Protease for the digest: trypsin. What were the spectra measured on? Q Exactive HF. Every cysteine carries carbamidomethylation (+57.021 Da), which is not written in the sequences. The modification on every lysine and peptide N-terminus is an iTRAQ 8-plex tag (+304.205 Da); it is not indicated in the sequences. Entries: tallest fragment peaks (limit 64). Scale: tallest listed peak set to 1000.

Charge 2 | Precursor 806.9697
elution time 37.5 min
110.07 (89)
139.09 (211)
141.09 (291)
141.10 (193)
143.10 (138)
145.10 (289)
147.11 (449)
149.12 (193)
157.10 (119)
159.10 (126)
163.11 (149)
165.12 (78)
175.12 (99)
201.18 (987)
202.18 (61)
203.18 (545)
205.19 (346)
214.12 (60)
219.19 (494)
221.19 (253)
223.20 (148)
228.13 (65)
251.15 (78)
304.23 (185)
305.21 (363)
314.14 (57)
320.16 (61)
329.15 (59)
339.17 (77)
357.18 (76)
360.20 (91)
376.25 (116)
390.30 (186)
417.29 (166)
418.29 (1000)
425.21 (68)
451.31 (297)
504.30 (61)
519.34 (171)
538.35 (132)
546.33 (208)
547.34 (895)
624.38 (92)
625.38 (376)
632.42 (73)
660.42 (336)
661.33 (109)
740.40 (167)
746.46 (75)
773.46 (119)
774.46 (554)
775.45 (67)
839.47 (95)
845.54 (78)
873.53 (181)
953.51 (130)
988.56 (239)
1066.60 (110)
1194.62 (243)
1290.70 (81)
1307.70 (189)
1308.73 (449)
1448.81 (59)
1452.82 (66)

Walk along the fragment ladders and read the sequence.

Precursor neutral mass is 1611.925 Da (m/z 806.9697, charge state 2+).

y ions read from the C-terminal end; the starting point is water plus a proton (19.018):
y1 451.31: +432.29 = K(+304.21)
y2 538.35: +87.04 = S
y3 625.38: +87.03 = S
y4 740.40: +115.02 = D
y5 839.47: +99.07 = V
y6 953.51: +114.04 = N
y7 1066.60: +113.09 = L/I
MH+ - last y ion: 546.33 = possibly E + L/I, after taking off the terminal +304.21

Here is the b series, read from the N-terminus and starting from a proton (1.007):
b1 418.29: +417.28 = L/I with the terminal +304.21
b2 547.34: +129.05 = E
b3 660.42: +113.08 = L/I
b4 774.46: +114.04 = N
b5 873.53: +99.07 = V
b6 988.56: +115.03 = D
Between the last b ion and the whole peptide (MH+ - H2O): 606.36 = a stretch that the mass alone does not identify

The matched peptide reads LELNVDSSK and has a calculated mass of 1611.929 Da. These steps cannot tell L from I.

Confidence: very strong, 99%
Fragment assignments:
418.29	b1
547.34	b2
774.46	b4
625.38	y3
305.21	intact tag
660.42	b3
451.31	y1
988.56	b6
390.30	a1
873.53	b5
519.34	a2
740.40	y4
538.35	y2
953.51	y6
1066.60	y7
839.47	y5
845.54	a5
746.46	a4
632.42	a3